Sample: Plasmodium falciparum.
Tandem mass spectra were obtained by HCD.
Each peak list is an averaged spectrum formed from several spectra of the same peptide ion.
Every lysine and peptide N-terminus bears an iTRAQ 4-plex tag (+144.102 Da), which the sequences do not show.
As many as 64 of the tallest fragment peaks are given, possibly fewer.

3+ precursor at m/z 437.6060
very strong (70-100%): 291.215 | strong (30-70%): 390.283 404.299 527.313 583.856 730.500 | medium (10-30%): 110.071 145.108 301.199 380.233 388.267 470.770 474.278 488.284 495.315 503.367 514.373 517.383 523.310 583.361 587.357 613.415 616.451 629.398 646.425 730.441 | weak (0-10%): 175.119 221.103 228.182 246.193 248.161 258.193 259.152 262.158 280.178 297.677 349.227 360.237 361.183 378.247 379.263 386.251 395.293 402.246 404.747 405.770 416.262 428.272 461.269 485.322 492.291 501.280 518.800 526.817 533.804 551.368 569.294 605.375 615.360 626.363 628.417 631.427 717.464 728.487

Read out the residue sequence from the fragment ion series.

Precursor: m/z 437.6060; charge: 3+; neutral mass: 1309.796 Da.

y series, read from the C-terminus, beginning at water plus a proton (19.018):
y1 291.215: +272.197 = K(+144.10)
y2 404.299: +113.084 = L/I
y3 517.383: +113.084 = L/I
y4 646.425: +129.042 = E
y5 717.464: +71.039 = A
From the final y ion to the whole peptide (MH+): 593.34 = residues not identified by this step

b ladder, read from the N-terminal end, beginning with a proton (1.007):
b1 258.193: +257.186 = L/I with the terminal +144.10
b2 386.251: +128.058 = Q
b3 523.310: +137.059 = H

b 523.310 plus y 717.464 differs from the neutral mass plus two protons by 71.04 = A

The matched peptide reads LQHAAELIK and has a calculated mass of 1309.796 Da. The steps do not tell L from I, so the letters chosen there are not shown by the ladders.

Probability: 0.99
Identified fragments:
110.071 → imm. H
145.108 → cleaved tag
258.193 → b1
262.158 → b3 2+
291.215 → y1
297.677 → b4 2+
386.251 → b2
404.299 → y2
495.315 → a3
517.383 → y3
518.800 → y8-NH3 2+
523.310 → b3
527.313 → y8 2+
628.417 → y4-H2O
629.398 → y4-NH3
646.425 → y4
717.464 → y5